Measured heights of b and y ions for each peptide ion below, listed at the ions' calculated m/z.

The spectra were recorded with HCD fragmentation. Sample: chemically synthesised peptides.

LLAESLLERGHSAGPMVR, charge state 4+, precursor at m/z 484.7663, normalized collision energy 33
m=175.12 i=231 [y1]
m=227.18 i=233 [b2]
m=251.64 i=21 [y4^2]
m=280.15 i=25 [y5^2]
m=298.21 i=29 [b3]
m=405.23 i=31 [y3]
m=427.72 i=25 [y8^2]
m=474.93 i=23 [y13^3]
m=502.28 i=41 [y4]
m=503.94 i=118 [y14^3]
m=534.28 i=60 [y10^2]
m=546.95 i=71 [y15^3]
m=559.30 i=172 [y5]
m=570.63 i=240 [y16^3]
m=598.80 i=234 [y11^2]
m=608.32 i=83 [y17^3]
m=630.34 i=110 [y6]
m=655.34 i=422 [y12^2]
m=711.89 i=212 [y13^2]
m=717.37 i=173 [y7]
m=755.40 i=999 [y14^2]
m=819.92 i=281 [y15^2]
m=854.43 i=25 [y8]
m=855.44 i=159 [y16^2]

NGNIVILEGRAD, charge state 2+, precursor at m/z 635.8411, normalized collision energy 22
m=134.04 i=46 [y1]
m=172.07 i=109 [b2]
m=205.08 i=60 [y2]
m=286.11 i=429 [b3]
m=361.18 i=34 [y3]
m=399.20 i=710 [b4]
m=418.20 i=380 [y4]
m=493.29 i=12 [y9^2]
m=498.27 i=360 [b5]
m=533.80 i=139 [b10^2]
m=547.25 i=384 [y5]
m=550.31 i=30 [y10^2]
m=578.82 i=13 [y11^2]
m=611.35 i=221 [b6]
m=660.33 i=673 [y6]
m=724.44 i=89 [b7]
m=773.42 i=929 [y7]
m=853.48 i=79 [b8]
m=872.48 i=999 [y8]
m=985.57 i=189 [y9]
m=1066.60 i=38 [b10]
m=1099.61 i=29 [y10]

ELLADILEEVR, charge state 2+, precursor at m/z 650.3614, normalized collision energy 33
m=175.12 i=481 [y1]
m=243.13 i=680 [b2]
m=274.19 i=272 [y2]
m=356.22 i=253 [b3]
m=532.27 i=220 [y4]
m=542.28 i=193 [b5]
m=645.36 i=528 [y5]
m=758.44 i=370 [y6]
m=873.47 i=749 [y7]
m=944.50 i=999 [y8]
m=1057.59 i=590 [y9]

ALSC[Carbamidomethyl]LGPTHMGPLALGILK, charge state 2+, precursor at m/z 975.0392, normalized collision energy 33
m=147.11 i=664 [y1]
m=185.13 i=369 [b2]
m=260.20 i=999 [y2]
m=272.16 i=169 [b3]
m=373.28 i=177 [y3]
m=430.30 i=808 [y4]
m=432.19 i=307 [b4]
m=543.39 i=485 [y5]
m=545.28 i=209 [b5]
m=575.34 i=169 [y11^2]
m=602.30 i=82 [b6]
m=611.79 i=267 [b12^2]
m=614.42 i=240 [y6]
m=668.33 i=206 [b13^2]
m=674.39 i=191 [y13^2]
m=702.91 i=604 [y14^2]
m=703.85 i=275 [b14^2]
m=759.45 i=258 [y15^2]
m=788.90 i=385 [b16^2]
m=800.40 i=54 [b8]
m=824.56 i=322 [y8]
m=839.46 i=259 [y16^2]
m=881.58 i=840 [y9]
m=882.98 i=418 [y17^2]
m=937.46 i=335 [b9]
m=1012.62 i=566 [y10]
m=1068.50 i=352 [b10]
m=1125.52 i=289 [b11]
m=1149.68 i=293 [y11]
m=1222.57 i=64 [b12]
m=1250.73 i=53 [y12]
m=1335.65 i=200 [b13]
m=1347.78 i=540 [y13]
m=1404.80 i=794 [y14]
m=1406.69 i=343 [b14]
m=1517.89 i=77 [y15]
m=1519.78 i=82 [b15]
m=1576.80 i=287 [b16]
m=1689.88 i=73 [b17]

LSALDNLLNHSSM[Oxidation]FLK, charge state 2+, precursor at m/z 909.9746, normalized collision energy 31
m=147.11 i=553 [y1]
m=201.12 i=294 [b2]
m=260.20 i=362 [y2]
m=272.16 i=456 [b3]
m=385.24 i=128 [b4]
m=407.27 i=297 [y3]
m=500.27 i=247 [b5]
m=554.30 i=49 [y4]
m=614.31 i=317 [b6]
m=633.33 i=57 [b12^2]
m=641.33 i=263 [y5]
m=660.34 i=320 [y11^2]
m=706.85 i=68 [b13^2]
m=717.86 i=229 [y12^2]
m=727.40 i=322 [b7]
m=728.36 i=614 [y6]
m=774.40 i=233 [y13^2]
m=780.38 i=57 [b14^2]
m=809.92 i=227 [y14^2]
m=840.48 i=72 [b8]
m=853.43 i=249 [y15^2]
m=865.42 i=490 [y7]
m=979.47 i=977 [y8]
m=1091.58 i=212 [b10]
m=1092.55 i=999 [y9]
m=1178.62 i=70 [b11]
m=1205.63 i=228 [y10]
m=1265.65 i=128 [b12]
m=1319.68 i=221 [y11]
m=1412.68 i=78 [b13]
m=1434.70 i=368 [y12]

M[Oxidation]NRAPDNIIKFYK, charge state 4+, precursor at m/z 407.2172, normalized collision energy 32
m=147.11 i=602 [y1]
m=209.60 i=335 [b3^2]
m=245.12 i=46 [b4^2]
m=293.17 i=95 [y4^2]
m=310.18 i=693 [y2]
m=349.72 i=138 [y5^2]
m=379.88 i=34 [y9^3]
m=406.26 i=46 [y6^2]
m=418.19 i=334 [b3]
m=457.24 i=999 [y3]
m=463.28 i=109 [y7^2]
m=489.22 i=128 [b4]
m=493.61 i=54 [y12^3]
m=569.32 i=216 [y9^2]
m=585.34 i=904 [y4]
m=698.42 i=694 [y5]
m=701.30 i=36 [b6]
m=811.51 i=91 [y6]
m=815.35 i=200 [b7]
m=925.55 i=97 [y7]
m=1040.58 i=176 [y8]

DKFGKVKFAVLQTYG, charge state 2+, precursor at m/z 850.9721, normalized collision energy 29
m=239.10 i=463 [y2]
m=244.13 i=498 [b2]
m=340.15 i=300 [y3]
m=391.20 i=263 [b3]
m=468.21 i=334 [y4]
m=560.83 i=303 [b10^2]
m=576.31 i=563 [b5]
m=675.38 i=427 [b6]
m=681.40 i=764 [b12^2]
m=731.92 i=999 [b13^2]
m=813.46 i=471 [b14^2]
m=1120.65 i=607 [b10]
m=1233.74 i=426 [b11]
m=1361.79 i=225 [b12]